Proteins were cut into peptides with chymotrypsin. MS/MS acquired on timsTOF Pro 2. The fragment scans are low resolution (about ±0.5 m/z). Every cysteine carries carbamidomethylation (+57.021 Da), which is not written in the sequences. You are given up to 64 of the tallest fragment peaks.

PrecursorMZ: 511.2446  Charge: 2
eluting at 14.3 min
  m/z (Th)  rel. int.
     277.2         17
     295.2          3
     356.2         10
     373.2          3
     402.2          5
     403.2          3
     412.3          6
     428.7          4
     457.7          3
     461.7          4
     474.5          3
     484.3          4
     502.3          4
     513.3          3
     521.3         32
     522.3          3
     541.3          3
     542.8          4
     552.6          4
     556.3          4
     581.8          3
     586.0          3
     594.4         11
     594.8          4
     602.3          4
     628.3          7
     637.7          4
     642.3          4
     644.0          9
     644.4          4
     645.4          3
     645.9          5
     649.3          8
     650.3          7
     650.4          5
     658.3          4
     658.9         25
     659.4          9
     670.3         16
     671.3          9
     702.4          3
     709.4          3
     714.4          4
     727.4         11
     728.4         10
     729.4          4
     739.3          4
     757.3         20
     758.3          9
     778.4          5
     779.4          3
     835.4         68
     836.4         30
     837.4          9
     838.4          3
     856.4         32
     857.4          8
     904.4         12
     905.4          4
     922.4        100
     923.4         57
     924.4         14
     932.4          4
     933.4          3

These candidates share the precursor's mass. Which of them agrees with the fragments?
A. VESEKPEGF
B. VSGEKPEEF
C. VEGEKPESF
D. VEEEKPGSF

Candidate B.

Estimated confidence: near certain
Annotation:
277.2	y(2)-H2O
295.2	y(2)
373.2	b(4)
461.7	y(8)++
484.3	b(5)-NH3
521.3	y(4)
522.3	y(4) iso1
649.3	y(5)
709.4	b(7)-H2O
727.4	b(7)
778.4	y(6)
835.4	y(7)
836.4	y(7) iso1
856.4	b(8)
857.4	b(8) iso1
904.4	y(8)-H2O
922.4	y(8)
923.4	y(8) iso1